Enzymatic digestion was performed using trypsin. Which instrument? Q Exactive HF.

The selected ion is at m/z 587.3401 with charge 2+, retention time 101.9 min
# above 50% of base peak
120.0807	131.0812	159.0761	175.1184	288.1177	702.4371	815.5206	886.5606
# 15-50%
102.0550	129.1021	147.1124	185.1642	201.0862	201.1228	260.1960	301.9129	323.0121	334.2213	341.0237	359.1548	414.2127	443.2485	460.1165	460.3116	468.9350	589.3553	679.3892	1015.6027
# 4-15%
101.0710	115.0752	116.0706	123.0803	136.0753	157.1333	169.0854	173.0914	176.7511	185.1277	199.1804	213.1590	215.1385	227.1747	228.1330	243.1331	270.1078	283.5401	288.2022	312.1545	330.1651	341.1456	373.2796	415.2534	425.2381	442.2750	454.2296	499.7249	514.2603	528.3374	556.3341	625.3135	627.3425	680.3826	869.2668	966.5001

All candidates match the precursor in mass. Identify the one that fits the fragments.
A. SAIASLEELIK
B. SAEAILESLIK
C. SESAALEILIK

SAEAILESLIK, candidate B.

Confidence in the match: 99%
Annotation:
147.1124	y1
260.1960	y2
373.2796	y3
460.3116	y4
589.3553	y5
702.4371	y6
815.5206	y7
886.5606	y8
1015.6027	y9
159.0761	b2
288.1177	b3
359.1548	b4
129.1021	y1-H2O
270.1078	b3-H2O
341.1456	b4-H2O
454.2296	b5-H2O
131.0812	a2
157.1333	int. AI-CO
173.0914	int. AE-CO
185.1277	int. AI
199.1804	int. IL-CO
201.0862	int. AE
201.1228	int. SL
215.1385	int. LE-CO
227.1747	int. IL
243.1331	int. LE
312.1545	int. LES-H2O
330.1651	int. LES
443.2485	int. ILES
102.0550	immonium E